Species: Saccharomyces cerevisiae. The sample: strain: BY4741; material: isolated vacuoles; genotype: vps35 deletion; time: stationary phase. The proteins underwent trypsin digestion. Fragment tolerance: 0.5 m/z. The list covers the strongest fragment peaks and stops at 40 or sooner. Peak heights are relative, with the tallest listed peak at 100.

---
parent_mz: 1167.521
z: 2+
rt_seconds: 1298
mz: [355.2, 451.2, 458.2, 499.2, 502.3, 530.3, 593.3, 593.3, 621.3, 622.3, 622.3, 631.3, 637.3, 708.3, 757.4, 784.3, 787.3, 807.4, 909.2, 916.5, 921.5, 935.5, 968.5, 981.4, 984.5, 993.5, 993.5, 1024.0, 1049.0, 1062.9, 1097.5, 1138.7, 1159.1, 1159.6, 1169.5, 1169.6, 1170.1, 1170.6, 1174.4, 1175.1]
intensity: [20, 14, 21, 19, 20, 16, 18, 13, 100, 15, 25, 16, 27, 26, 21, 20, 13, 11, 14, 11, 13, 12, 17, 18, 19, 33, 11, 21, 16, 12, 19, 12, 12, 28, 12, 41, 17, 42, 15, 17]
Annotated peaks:
- 637.3: y5
- 807.4: y7 +GI
- 993.5: y9 +GE
- 451.2: b4
- 621.3: b6 +GI
- 784.3: b7 +Y
- 984.5: b9 +SI
- 1097.5: b10 +I
- 593.3: a6
- 622.3: b6 isotope
Candidate: YGDDGIYSIIDEGEGIM[Oxidation]EVDK
Probability correct: 0.90
Modified residues: oxidation on M17; Molecular formula: C100H152N22O40S; Monoisotopic mass: 2333.0257 Da; Intensity explained: 33%; Cleavages seen: 8 of 20; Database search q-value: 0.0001; Protein match: Carboxypeptidase S (CPS1, P27614); Protein positions: 258-278; Species: Saccharomyces cerevisiae; Neutral mass: 2333.027 Da